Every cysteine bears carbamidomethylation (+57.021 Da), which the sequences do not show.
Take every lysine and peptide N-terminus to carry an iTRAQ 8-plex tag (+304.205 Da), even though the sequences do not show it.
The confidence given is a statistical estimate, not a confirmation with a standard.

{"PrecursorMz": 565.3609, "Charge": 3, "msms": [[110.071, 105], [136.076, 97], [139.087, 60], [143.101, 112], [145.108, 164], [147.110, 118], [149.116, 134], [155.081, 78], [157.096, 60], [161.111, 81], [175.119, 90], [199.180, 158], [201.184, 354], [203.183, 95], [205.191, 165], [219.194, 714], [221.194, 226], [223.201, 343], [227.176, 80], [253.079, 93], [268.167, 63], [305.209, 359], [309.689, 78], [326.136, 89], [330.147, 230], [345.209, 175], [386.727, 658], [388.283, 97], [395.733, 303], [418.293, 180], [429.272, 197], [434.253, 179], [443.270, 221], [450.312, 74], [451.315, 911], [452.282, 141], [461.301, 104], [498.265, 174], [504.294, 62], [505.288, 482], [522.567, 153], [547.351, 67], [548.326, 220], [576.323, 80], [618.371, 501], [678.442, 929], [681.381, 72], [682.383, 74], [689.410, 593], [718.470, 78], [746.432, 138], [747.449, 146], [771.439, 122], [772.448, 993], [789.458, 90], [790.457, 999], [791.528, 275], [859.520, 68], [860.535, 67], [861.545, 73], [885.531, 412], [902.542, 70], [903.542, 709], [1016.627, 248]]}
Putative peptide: EALATLILNK
Conf.: near certain
PTMs: only the fixed ones
Formula: C63[13C]14H136N18[15N]2O21
Bonds covered: 8 of 9
From protein: Chaperonin GroEL, chloroplastic (groEL, A0T0H6)
Species: Phaeodactylum tricornutum
Precursor neutral mass: 1693.061 Da
Stretches of unproven order: L8-N9
Annotated peaks:
* 199.180 = internal-LI-CO
* 227.176 = internal-LI
* 305.209 = intact tag
* 434.253 = b1
* 451.315 = y1
* 505.288 = b2
* 547.351 = y2-H2O
* 548.326 = y2-NH3
* 618.371 = b3
* 678.442 = y3
* 689.410 = b4
* 772.448 = b5-H2O
* 790.457 = b5
* 791.528 = y4
* 885.531 = b6-H2O
* 903.542 = b6
* 1016.627 = b7

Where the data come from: Derived from Phaeodactylum tricornutum. Recorded for this sample: material: cells. The digest was prepared with trypsin. The spectra were recorded on LTQ Orbitrap Velos.